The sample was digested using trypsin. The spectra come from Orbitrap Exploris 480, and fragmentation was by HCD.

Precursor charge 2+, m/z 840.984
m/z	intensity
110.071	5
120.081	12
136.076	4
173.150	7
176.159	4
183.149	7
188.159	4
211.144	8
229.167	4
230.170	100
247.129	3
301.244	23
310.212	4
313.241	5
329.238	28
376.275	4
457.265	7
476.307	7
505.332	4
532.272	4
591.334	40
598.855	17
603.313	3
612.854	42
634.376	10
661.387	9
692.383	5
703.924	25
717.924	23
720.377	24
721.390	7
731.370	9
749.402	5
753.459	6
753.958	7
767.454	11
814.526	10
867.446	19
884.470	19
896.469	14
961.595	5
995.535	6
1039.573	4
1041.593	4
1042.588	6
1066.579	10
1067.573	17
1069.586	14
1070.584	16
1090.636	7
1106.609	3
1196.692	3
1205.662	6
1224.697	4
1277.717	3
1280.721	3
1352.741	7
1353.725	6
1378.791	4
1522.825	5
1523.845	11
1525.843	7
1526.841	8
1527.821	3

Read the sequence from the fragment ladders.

The neutral mass of the precursor (m/z 840.984, 2+) is 1679.953 Da.

y ions in order from the C-terminus, measured from water plus a proton (19.018):
y2 247.129: +228.111 = a gap that could be D + L/I, or E + V, or M + P
y4 457.265: +210.136 = a gap that could be L/I + P
y5 814.526: +357.261 = K(+229.16)
y6 961.595: +147.069 = F
y7 1090.636: +129.041 = E
y8 1205.662: +115.026 = D
y9 1352.741: +147.079 = F
Step from the last y ion to MH+: 328.22 = V with the terminal +229.16

Beginning at a proton (1.007), read the b ions from the N-terminus:
b1 329.238: +328.231 = V with the terminal +229.16
b2 476.307: +147.069 = F
b3 591.334: +115.027 = D
b4 720.377: +129.043 = E
b5 867.446: +147.069 = F
b6 1224.697: +357.251 = K(+229.16)

Sequence with mass gaps: (+229.16)-VFDEFK(+229.16)[210.136][228.111].

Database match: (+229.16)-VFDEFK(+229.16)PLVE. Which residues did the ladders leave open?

210.136: PL, 210.137 by calculation
228.111: VE, 228.111 by calculation
Whole peptide: calculated 1679.954 Da, measured 1679.953.

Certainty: confident, 99%
Peak labels: 120.081 imm. F | 183.149 int. PL-CO | 211.144 int. PL | 230.170 cleaved tag | 247.129 y2 | 301.244 a1 | 310.212 int. PLV | 329.238 b1 | 457.265 y4 | 476.307 b2 | 505.332 int. FK(+229.16) | 591.334 b3 | 612.854 b6++ | 634.376 int. EFK(+229.16) | 661.387 b7++ | 692.383 a4 | 717.924 b8++ | 720.377 b4 | 749.402 int. DEFK(+229.16) | 767.454 b9++ | 814.526 y5 | 867.446 b5 | 961.595 y6 | 1090.636 y7 | 1205.662 y8 | 1224.697 b6 | 1352.741 y9